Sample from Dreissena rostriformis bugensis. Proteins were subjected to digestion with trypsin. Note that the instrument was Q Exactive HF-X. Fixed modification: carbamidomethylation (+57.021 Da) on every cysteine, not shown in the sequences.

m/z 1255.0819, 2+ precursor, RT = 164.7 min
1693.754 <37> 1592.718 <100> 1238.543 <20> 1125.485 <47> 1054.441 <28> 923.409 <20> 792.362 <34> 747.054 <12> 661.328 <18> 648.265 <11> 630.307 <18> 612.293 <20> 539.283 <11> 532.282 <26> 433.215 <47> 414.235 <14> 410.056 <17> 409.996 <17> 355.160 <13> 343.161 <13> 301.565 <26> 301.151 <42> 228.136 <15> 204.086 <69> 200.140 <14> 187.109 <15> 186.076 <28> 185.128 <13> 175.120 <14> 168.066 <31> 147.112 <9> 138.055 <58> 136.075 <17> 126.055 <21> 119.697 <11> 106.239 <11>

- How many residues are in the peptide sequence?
  22 residues.

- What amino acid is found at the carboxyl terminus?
  Arginine (R)

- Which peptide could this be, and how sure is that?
  SVNLDTWTPEQIAMMMEVGNSR (confidence 0.99)

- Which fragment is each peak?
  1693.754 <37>[y15] 1592.718 <100>[y14] 1238.543 <20>[?] 1125.485 <47>[y10] 1054.441 <28>[y9] 923.409 <20>[y8] 792.362 <34>[y7] 747.054 <12>[?] 661.328 <18>[y6] 648.265 <11>[?] 630.307 <18>[b6] 612.293 <20>[b6-H2O] 539.283 <11>[internal PEQIA] 532.282 <26>[y5] 433.215 <47>[y4] 414.235 <14>[b4] 410.056 <17>[?] 409.996 <17>[?] 355.160 <13>[internal PEQ] 343.161 <13>[internal NLD] 301.565 <26>[?] 301.151 <42>[b3] 228.136 <15>[internal NL] 204.086 <69>[?] 200.140 <14>[internal NL-CO] 187.109 <15>[b2] 186.076 <28>[?] 185.128 <13>[internal IA] 175.120 <14>[y1] 168.066 <31>[?] 147.112 <9>[?] 138.055 <58>[?] 136.075 <17>[?] 126.055 <21>[?] 119.697 <11>[?] 106.239 <11>[?]

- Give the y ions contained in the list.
  y1, y4, y5, y6, y7, y8, y9, y10, y14 and y15.

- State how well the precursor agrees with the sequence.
  Theoretical m/z = 1255.0796, thus error = +1.8 ppm.

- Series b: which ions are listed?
  b2, b3, b4 and b6.